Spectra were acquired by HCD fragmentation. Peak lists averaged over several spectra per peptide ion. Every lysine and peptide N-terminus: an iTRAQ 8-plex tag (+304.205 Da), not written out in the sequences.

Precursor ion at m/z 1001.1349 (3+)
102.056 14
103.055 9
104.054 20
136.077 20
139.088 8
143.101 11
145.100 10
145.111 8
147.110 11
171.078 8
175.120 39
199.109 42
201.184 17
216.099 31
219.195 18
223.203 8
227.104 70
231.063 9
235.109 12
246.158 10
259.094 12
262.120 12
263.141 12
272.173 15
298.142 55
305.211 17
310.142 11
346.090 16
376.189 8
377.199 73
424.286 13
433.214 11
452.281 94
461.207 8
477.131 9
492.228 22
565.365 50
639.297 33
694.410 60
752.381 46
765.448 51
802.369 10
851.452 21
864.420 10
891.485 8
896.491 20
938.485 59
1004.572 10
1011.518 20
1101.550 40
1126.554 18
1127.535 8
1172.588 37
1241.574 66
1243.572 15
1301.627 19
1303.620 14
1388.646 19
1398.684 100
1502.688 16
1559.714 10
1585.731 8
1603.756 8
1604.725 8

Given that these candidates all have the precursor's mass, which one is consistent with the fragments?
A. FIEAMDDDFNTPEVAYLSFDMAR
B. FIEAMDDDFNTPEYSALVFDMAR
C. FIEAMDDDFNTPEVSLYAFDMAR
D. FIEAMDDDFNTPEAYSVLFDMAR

D, sequence FIEAMDDDFNTPEAYSVLFDMAR. Matched ions (b and y): 19 for A, 20 for B, 19 for C and 22 for D.

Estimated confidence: near certain, 99%
Matched peaks:
- Imm-E, 102.056
- Imm-M, 104.054
- Imm-Y, 136.077
- y1+, 175.120
- internal TP, 199.109
- internal NT, 216.099
- internal PE, 227.104
- internal DD, 231.063
- internal AY, 235.109
- y2+, 246.158
- internal FN, 262.120
- internal PEA, 298.142
- tag ion, 305.211
- internal DDD, 346.090
- internal LFD, 376.189
- y3+, 377.199
- a1+, 424.286
- b1+, 452.281
- internal PEAY, 461.207
- internal MDDD, 477.131
- y4+, 492.228
- b2+, 565.365
- y5+, 639.297
- b3+, 694.410
- y6+, 752.381
- b4+, 765.448
- y7+, 851.452
- b5+, 896.491
- y8+, 938.485
- b6+, 1011.518
- y9+, 1101.550
- b7+, 1126.554
- y10+, 1172.588
- b8+, 1241.574
- y11+, 1301.627
- b9+, 1388.646
- y12+, 1398.684
- b10+, 1502.688
- b11-H2O+, 1585.731